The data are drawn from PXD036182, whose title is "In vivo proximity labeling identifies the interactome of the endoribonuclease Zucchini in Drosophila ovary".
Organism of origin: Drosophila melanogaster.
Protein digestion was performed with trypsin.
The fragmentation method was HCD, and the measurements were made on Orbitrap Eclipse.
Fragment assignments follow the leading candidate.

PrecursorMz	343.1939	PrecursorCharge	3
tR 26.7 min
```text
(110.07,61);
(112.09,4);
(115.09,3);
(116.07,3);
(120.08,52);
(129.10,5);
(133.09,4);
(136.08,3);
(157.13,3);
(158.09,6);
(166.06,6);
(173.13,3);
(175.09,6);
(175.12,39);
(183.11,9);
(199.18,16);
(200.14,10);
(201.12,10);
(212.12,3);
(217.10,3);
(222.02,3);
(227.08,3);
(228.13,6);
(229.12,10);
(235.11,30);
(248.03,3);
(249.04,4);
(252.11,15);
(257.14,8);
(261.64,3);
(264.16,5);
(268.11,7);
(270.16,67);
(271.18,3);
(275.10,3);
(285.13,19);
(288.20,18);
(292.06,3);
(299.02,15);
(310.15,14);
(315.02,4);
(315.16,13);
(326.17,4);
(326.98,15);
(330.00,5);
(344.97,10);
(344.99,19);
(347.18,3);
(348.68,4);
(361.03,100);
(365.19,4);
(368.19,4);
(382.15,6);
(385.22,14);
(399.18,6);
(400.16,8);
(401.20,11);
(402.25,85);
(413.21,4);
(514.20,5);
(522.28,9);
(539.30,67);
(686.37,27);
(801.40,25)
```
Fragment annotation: 175.12 (y1 +R); 288.20 (y2 +I); 402.25 (y3 +N); 539.30 (y4 +H); 270.16 (y4(2+)); 686.37 (y5 +F); 801.40 (y6 +D); 401.20 (y6(2+)); 158.09 (y1-NH3); 271.18 (y2-NH3); 385.22 (y3-NH3); 522.28 (y4-NH3); 261.64 (y4-NH3(2+)); 199.18 (a2); 200.14 (internal-NI-CO); 201.12 (internal-LD-CO); 228.13 (internal-NI); 229.12 (internal-LD); 252.11 (internal-HN); 257.14 (internal-FH-CO); 285.13 (internal-FH); 365.19 (internal-HNI); 399.18 (internal-FHN); 400.16 (internal-DFH); 514.20 (internal-DFHN); 110.07 (immonium H); 112.09 (immonium R-NH3); 120.08 (immonium F)
Candidate: LLDFHNIR
Conf.: 0.99
Calculated mass: 1026.5611 Da; Precursor mass error: -1.2 ppm; Share of listed intensity explained: 65%; Cleavages seen: 6 of 7; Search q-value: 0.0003; Protein: Small ribosomal subunit protein eS17 (RpS17, P17704); Taxon: Drosophila melanogaster; Residues the ladder does not order: none